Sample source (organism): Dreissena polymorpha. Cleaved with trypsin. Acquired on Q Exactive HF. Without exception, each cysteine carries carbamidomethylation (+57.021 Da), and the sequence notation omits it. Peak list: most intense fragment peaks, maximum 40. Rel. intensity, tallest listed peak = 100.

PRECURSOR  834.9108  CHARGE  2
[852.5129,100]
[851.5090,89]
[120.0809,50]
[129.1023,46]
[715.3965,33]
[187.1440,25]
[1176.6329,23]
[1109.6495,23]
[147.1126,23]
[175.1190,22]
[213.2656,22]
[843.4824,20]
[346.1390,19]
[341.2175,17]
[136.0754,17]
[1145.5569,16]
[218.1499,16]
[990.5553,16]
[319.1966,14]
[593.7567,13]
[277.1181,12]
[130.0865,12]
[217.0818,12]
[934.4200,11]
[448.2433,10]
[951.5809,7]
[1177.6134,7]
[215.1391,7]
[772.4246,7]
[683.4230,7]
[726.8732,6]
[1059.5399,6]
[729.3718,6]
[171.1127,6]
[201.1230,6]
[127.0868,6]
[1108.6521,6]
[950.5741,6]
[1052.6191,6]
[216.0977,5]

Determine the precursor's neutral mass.
Mass (neutral) 1667.807 Da, computed as (m/z − 1.00728) × 2.

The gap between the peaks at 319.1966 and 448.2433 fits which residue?
That is a gap of 129.0467, so it matches glutamate (E) (residue mass 129.0426).

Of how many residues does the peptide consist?
15 amino acid residues.

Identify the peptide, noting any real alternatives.
DTFEGEFKGPIETAK
Certainty: 0.99

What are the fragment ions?
y1	147.1126
y2	218.1499
y3	319.1966
y4	448.2433
y7	715.3965
y8	843.4824
y9	990.5553
y11	1176.6329
y13++	726.8732
b2	217.0818
y1-H2O	129.1023
y1-NH3	130.0865
y2-NH3	201.1230
b3-H2O	346.1390
Imm-F	120.0809
Probable second peptide in the scan: TIENTGTVPAPAVQIR (2+, m/z 833.96): y1 175.1190, b2 215.1391, y6 683.4230, y8 851.5090, y9 950.5741, y11 1108.6521